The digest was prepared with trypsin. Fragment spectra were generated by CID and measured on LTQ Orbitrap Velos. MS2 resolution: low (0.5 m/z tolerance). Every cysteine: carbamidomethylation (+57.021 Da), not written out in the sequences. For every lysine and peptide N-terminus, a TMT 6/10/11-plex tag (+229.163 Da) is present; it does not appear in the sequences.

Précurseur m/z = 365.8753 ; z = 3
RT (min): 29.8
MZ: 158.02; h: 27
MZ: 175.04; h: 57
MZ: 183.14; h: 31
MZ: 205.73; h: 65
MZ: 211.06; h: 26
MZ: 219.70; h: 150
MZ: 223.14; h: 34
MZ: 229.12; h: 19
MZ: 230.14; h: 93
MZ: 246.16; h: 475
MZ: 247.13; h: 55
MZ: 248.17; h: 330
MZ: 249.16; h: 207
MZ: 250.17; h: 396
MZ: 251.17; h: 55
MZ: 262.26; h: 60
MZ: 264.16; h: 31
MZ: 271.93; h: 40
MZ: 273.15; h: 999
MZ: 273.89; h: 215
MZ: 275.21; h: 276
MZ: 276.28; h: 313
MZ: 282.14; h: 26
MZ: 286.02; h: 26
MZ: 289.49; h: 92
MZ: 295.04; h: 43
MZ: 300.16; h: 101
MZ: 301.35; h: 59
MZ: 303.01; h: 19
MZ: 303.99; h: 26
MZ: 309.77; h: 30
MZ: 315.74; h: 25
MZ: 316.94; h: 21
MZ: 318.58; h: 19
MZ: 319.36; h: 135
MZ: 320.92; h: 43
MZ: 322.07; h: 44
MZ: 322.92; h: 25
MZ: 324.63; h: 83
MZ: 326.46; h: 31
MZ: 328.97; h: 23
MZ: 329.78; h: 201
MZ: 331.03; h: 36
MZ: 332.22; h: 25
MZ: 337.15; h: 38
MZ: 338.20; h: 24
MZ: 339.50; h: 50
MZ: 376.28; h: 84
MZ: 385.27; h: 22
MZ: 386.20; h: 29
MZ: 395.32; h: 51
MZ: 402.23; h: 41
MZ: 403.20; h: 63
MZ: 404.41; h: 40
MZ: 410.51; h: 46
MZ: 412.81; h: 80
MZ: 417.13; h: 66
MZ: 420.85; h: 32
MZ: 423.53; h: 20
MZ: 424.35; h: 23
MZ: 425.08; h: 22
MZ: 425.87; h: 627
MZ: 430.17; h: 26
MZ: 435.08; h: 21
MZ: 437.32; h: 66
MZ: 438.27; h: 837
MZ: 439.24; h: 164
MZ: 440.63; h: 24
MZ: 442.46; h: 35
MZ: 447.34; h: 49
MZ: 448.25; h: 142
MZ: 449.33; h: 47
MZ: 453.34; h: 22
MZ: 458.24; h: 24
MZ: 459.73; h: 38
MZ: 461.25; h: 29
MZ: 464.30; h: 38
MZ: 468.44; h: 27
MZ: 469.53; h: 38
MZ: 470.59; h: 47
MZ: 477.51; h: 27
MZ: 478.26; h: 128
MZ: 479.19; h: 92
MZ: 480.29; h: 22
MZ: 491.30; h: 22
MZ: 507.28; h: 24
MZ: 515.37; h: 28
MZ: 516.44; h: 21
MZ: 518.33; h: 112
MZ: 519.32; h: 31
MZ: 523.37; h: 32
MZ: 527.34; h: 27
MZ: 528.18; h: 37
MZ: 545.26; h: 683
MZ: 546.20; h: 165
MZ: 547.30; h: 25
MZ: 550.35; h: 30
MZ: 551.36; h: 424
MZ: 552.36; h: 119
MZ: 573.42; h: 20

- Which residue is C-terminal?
  R = arginine.

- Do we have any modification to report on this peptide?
  No, there is none to report.

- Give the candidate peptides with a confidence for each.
  AHLPSDAR (prob. 0.99)

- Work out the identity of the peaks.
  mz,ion
219.70,b2^2
246.16,y2
273.15,y5^2 or a1
276.28,b3^2
324.63,b4^2
329.78,y6^2
425.87,b6^2
438.27,b2
439.24,b2 iso1
448.25,y4
449.33,y4 iso1
545.26,y5
546.20,y5 iso1
551.36,b3
552.36,b3 iso1

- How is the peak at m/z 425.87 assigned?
  The identity of the m/z 425.87 peak is b6^2: the first 6 residues (AHLPSD), charge 2+.

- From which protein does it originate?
  PCI domain-containing protein (PCAL00307_LOCUS16173, A0A6S8WNT1), residues 80 to 87.